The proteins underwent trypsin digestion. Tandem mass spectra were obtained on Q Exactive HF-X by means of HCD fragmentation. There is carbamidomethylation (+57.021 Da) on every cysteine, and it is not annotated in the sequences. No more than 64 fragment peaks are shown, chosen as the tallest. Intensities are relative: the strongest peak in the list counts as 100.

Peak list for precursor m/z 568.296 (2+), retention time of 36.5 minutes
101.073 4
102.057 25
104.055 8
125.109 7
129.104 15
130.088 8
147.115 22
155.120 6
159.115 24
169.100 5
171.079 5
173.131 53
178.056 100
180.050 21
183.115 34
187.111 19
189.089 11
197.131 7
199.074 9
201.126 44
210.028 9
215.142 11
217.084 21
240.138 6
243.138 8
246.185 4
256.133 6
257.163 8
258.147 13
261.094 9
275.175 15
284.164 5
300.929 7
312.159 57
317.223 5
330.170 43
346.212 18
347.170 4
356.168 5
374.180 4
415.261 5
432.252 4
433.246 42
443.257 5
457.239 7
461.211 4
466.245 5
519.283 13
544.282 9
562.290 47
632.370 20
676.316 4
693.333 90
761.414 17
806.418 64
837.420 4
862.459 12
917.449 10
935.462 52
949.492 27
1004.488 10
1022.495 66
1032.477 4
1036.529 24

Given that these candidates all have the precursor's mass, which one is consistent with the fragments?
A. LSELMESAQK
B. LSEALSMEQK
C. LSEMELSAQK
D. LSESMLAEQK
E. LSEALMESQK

Select A (LSELMESAQK).

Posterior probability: 99%
Ions assigned:
Q immonium 101.07
E immonium 102.06
M immonium 104.06
y1-H2O 129.10
y1-NH3 130.09
y1 147.12
a2 173.13
b2-H2O 183.12
int SE-CO 189.09
int SE-H2O 199.07
b2 201.13
int EL-CO 215.14
int SE 217.08
int EL 243.14
y2-H2O 257.16
y2-NH3 258.15
int ME 261.09
y2 275.18
b3-H2O 312.16
b3 330.17
y3 346.21
y6 2+ 347.17
int ELM-H2O 356.17
int ELM 374.18
a4 415.26
y4 433.25
b4 443.26
int SELM 461.21
y5-H2O 544.28
y5 562.29
y6 693.33
y7 806.42
y8-H2O 917.45
y8 935.46
y9-H2O 1004.49
y9 1022.50
Another precursor seems to contribute: VSSTELSDAVK, 2+, precursor 568.30. Ions: b2 187.11, y2 246.19, y3 317.22, y4 432.25, y5 519.28, y6 632.37, y7 761.41, y8 862.46, y9 949.49, y10 1036.53